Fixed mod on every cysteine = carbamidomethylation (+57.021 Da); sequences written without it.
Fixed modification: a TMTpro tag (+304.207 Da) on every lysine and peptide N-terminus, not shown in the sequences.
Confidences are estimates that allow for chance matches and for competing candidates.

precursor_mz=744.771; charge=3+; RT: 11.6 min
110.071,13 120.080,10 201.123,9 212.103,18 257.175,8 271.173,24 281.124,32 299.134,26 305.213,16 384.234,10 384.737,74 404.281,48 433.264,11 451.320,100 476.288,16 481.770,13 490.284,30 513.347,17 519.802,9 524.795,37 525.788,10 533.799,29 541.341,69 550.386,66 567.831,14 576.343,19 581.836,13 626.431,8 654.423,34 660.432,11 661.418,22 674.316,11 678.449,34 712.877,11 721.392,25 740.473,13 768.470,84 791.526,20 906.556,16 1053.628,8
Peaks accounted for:
451.320 → y1
550.386 → y2
678.449 → y3
791.526 → y4
906.556 → y5
1053.628 → y6
404.281 → b1
541.341 → b2
271.173 → b2^2+
654.423 → b3
768.470 → b4
384.737 → b4^2+
433.264 → b5^2+
490.284 → b6^2+
533.799 → b7^2+
721.392 → b10^2+
660.432 → y3-18
661.418 → y3-17
481.770 → b6-17^2+
524.795 → b7-18^2+
581.836 → b8-17^2+
712.877 → b10-17^2+
513.347 → a2
626.431 → a3
740.473 → a4
201.123 → int SL
212.103 → int NP
281.124 → int PNS-18
299.134 → int PNS
674.316 → int PNSLFD
110.071 → imm H
120.080 → imm F
305.213 → tag ion
Suggested sequence: VHINPNSLFDIQVK, probability 0.99
Formula: C90[13C]14H168N22[15N]4O27; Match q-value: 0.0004; Source protein: Glycogen phosphorylase, muscle form (PYGM, P11217); Residues: 556-569; Residues whose order the peaks leave open: none

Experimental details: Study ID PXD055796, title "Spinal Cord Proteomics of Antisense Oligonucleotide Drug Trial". The sample is from Homo sapiens. Sample conditions: run type: fraction series; material: spinal cord tissue; extract: high-pH reversed-phase peptide fraction; fraction: 28. Enzyme used for proteolysis: trypsin. The measurements used Orbitrap Astral as the mass spectrometer and HCD for fragmentation.